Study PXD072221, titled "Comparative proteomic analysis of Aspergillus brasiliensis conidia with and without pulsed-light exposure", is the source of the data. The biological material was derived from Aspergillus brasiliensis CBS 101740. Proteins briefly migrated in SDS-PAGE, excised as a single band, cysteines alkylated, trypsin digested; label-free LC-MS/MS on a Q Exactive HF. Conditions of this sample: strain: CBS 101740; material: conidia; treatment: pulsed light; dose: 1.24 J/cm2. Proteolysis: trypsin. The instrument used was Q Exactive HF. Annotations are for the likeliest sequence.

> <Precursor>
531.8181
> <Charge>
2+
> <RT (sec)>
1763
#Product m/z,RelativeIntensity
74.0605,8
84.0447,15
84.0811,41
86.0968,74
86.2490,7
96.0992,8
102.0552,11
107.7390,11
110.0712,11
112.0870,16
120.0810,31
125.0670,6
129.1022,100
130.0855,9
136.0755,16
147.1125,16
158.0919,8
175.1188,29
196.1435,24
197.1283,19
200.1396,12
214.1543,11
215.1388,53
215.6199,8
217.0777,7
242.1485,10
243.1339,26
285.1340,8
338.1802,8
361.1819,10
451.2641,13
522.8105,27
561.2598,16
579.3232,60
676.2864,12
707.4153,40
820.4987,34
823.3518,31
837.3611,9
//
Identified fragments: y1 +R (175.1188), y2 +Y (338.1802), y3 +I (451.2641), y4 +Q (579.3232), y5 +K (707.4153), y6 +L (820.4987), b2 +EL (243.1339), y1-NH3 (158.0919), a1 (102.0552), a2 (215.1388), precursor-H2O(2+) (522.8105), internal-QI-CO (214.1543), internal-QI (242.1485), imm(E-H2O) (84.0447), imm(K-NH3) (84.0811), imm(L/I) (86.0968), imm(R-NH3) (112.0870), imm(Y) (136.0755)
Peptide call: ELLKQIYR
Probability: 0.99
Modified residues: none
Elemental formula: C49H83N13O13
Bonds covered: 6 of 7
Source protein: Uncharacterized protein (ASPBRDRAFT_179032, A0A1L9UH85)
Protein positions: 86-93
Organism: Aspergillus brasiliensis
Order not shown by the fragments: E1-L2